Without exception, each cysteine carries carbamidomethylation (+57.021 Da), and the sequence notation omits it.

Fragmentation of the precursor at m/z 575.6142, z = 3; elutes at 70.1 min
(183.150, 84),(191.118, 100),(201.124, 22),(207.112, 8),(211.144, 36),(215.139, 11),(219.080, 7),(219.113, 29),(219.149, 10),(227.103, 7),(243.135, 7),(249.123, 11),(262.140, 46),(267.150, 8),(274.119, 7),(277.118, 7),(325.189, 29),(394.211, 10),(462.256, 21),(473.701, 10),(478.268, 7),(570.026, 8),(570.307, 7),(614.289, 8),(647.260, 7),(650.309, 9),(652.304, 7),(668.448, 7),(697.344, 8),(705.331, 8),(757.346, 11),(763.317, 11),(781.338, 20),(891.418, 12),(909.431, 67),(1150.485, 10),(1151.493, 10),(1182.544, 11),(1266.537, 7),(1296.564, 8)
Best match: FAPLNSWPDNVSLDK with a sodium ion in place of a proton (+21.982 Da); the site is not settled (fairly confident, 90%)
Precursor neutral mass: 1723.821 Da
Assignments: 262.140 is y2; 462.256 is y4; 909.431 is y8; 1182.544 is y10; 705.331 is y12 2+; 219.113 is b2; 891.418 is y8-H2O; 191.118 is a2; 183.150 is int PL-CO; 201.124 is int SL; 211.144 is int PL; 274.119 is int SW; 325.189 is int PLN

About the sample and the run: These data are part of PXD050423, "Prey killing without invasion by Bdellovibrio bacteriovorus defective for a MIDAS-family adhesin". Protease for the digest: trypsin. Acquisition details: instrument Q Exactive, fragmentation HCD.